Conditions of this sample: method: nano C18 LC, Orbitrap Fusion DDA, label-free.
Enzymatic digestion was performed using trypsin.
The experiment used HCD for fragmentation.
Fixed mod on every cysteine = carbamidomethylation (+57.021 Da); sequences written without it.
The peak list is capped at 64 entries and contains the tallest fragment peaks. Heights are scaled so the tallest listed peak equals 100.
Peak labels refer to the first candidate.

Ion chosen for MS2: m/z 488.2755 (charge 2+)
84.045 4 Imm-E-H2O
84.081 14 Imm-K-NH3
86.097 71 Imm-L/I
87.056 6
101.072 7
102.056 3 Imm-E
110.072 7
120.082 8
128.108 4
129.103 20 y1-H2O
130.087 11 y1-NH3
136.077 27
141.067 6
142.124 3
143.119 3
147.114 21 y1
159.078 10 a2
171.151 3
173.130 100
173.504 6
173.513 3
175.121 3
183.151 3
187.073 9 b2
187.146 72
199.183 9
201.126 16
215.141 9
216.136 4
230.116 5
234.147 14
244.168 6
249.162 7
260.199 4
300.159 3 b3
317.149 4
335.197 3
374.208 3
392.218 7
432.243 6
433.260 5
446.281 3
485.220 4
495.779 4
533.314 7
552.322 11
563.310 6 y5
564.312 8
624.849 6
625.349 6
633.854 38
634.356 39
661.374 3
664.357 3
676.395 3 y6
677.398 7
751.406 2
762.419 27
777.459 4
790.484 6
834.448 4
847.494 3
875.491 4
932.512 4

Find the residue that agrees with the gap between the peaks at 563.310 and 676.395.
The spacing of 113.085 matches leucine or isoleucine (L/I), whose residue mass is 113.084.

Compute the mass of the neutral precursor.
Neutral mass: 974.536 Da; formula: (m/z − 1.00728) × 2.

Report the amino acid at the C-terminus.
K, that is, lysine.

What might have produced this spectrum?
GELLSSLEK
Match confidence: high, 98%